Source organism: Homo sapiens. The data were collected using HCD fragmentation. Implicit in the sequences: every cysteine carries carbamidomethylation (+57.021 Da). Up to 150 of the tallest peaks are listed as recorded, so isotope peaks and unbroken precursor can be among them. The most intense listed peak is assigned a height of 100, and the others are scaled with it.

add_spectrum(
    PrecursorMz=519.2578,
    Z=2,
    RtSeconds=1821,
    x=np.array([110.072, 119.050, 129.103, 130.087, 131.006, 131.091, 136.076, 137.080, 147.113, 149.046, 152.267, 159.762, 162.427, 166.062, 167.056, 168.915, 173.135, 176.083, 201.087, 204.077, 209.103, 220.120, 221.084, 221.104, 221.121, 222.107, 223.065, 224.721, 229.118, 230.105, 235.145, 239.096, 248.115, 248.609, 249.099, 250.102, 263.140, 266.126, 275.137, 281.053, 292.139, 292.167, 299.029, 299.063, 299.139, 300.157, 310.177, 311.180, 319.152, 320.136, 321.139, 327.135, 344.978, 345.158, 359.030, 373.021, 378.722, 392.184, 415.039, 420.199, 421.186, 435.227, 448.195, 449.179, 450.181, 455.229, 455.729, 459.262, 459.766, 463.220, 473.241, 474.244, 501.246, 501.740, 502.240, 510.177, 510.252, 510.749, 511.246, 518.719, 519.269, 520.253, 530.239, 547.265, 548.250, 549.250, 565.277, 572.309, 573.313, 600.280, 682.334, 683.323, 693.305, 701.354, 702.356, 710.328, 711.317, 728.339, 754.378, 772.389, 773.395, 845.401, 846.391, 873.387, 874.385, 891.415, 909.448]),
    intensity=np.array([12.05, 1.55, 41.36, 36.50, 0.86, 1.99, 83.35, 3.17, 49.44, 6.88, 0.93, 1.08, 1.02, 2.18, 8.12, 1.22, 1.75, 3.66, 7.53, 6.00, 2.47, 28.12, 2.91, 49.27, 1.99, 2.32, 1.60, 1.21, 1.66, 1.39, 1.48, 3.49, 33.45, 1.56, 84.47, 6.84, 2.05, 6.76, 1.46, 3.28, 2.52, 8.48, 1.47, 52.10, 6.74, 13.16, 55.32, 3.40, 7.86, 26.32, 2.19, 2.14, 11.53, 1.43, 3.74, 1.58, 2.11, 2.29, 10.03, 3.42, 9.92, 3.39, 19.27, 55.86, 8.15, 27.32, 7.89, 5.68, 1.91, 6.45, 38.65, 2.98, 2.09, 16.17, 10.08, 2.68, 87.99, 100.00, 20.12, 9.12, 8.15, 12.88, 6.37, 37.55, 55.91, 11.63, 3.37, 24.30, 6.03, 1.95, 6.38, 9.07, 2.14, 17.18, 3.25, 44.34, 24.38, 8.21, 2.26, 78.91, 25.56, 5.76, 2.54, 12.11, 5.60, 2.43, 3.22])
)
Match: QHAEVYYK
Conf.: 99%
Next best: none found
Mods: none
Theoretical neutral mass: 1036.4978 Da
Precursor error: +3.1 ppm
Backbone bonds with an ion: 7 of 7
Taxon: Homo sapiens
Residues the ladder does not order: none
Peak annotations: Imm-H = 110.07 | y1-H2O = 129.10 | y1-NH3 = 130.09 | y1-NH3 isotope = 131.09 | Imm-Y = 136.08 | Imm-Y isotope = 137.08 | y1 = 147.11 | int AE = 201.09 | int HA = 209.10 | int EV = 229.12 | int VY-CO = 235.15 | b2-H2O = 248.12 | b2-NH3 = 249.10 | b2-NH3 isotope = 250.10 | int VY = 263.14 | b2 = 266.13 | y2-H2O = 292.17 | int YY-CO = 299.14 | int AEV = 300.16 | y2 = 310.18 | y2 isotope = 311.18 | b3-H2O = 319.15 | b3-NH3 = 320.14 | b3-NH3 isotope = 321.14 | int YY = 327.14 | int EVY = 392.18 | b4-H2O = 448.20 | b4-NH3 = 449.18 | b4-NH3 isotope = 450.18 | y7++ = 455.23 | y7++ isotope = 455.73 | int AEVY = 463.22 | y3 = 473.24 | y3 isotope = 474.24 | prec-H2O++ = 510.25 | prec-NH3++ = 510.75 | prec-NH3++ isotope = 511.25 | b5-H2O = 547.27 | b5-NH3 = 548.25 | b5-NH3 isotope = 549.25 | b5 = 565.28 | y4 = 572.31 | y4 isotope = 573.31 | y5 = 701.35 | y5 isotope = 702.36 | b6-H2O = 710.33 | b6-NH3 = 711.32 | b6 = 728.34 | y6-H2O = 754.38 | y6 = 772.39 | y6 isotope = 773.40 | b7-H2O = 873.39 | b7-H2O isotope = 874.39 | y7 = 909.45